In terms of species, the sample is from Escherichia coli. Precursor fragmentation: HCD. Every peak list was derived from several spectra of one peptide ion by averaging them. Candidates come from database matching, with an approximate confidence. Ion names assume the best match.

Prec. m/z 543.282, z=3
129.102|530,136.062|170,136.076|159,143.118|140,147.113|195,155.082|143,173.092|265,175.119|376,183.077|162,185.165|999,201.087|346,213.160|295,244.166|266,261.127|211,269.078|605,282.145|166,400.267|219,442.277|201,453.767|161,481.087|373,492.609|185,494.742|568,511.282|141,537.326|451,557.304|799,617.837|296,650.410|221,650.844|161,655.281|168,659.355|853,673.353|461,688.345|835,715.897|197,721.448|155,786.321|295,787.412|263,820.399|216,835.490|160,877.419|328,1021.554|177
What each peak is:
m/z 147.113: y1 +K
m/z 244.166: y2 +P
m/z 400.267: y3 +R
m/z 537.326: y4 +H
m/z 650.410: y5 +L
m/z 721.448: y6 +A
m/z 835.490: y7 +N
m/z 453.767: y8++ +A
m/z 1021.554: y9 +D
m/z 511.282: y9++
m/z 617.837: y12++ +GGV
m/z 213.160: b2 +VL
m/z 129.102: y1-H2O
m/z 659.355: y13-H3PO4++
m/z 715.897: y14-H3PO4++
m/z 185.165: a2
Ranked matches:
1) VLT[Phospho]GGVDANALHRPK (0.99)
Calculated monoisotopic mass: 1626.8243 Da
Matched intensity: 41%
Bonds covered: 11 of 14
Taxon: Escherichia coli
Order not shown by the fragments: V1-L2, G4-V6